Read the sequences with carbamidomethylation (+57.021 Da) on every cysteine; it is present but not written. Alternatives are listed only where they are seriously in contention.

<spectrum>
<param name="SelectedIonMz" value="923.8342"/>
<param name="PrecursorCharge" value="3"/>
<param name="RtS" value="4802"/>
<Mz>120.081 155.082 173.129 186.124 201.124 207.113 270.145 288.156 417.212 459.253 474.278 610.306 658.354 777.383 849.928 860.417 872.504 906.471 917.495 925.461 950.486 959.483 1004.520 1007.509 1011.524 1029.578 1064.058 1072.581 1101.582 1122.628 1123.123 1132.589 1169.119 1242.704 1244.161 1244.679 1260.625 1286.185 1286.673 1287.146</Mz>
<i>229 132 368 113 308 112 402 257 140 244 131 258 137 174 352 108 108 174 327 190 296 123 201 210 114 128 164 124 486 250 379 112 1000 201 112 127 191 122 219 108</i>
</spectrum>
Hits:
1. GPEELWNSLGPHPIPVIFKPQTANK, probability 90%
Modifications: none
Precursor error: +5.7 ppm
Share of listed intensity explained: 29%
Bonds covered: 7 of 24
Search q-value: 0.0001
Protein: Exostosin-like 2 (Extl2, Q9ES89)
Residues: 107-131
Organism: Mus musculus
Marked peaks:
658.354	y6
1242.704	y11
872.504	y16²⁺
1029.578	y19²⁺
1122.628	y20²⁺
155.082	b2
1169.119	b21²⁺
120.081	Imm-F
1123.123	y20²⁺ isotope

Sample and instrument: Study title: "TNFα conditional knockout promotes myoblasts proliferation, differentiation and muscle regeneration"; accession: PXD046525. The sample derives from Mus musculus. The sample: material: primary myoblasts; genotype: floxed control (Tnf flox); time: 2 days differentiation; extract: cytoplasmic protein fraction. The protein sample was treated with trypsin for digestion. Fragmentation was carried out by HCD, with Orbitrap Exploris 480 as the instrument.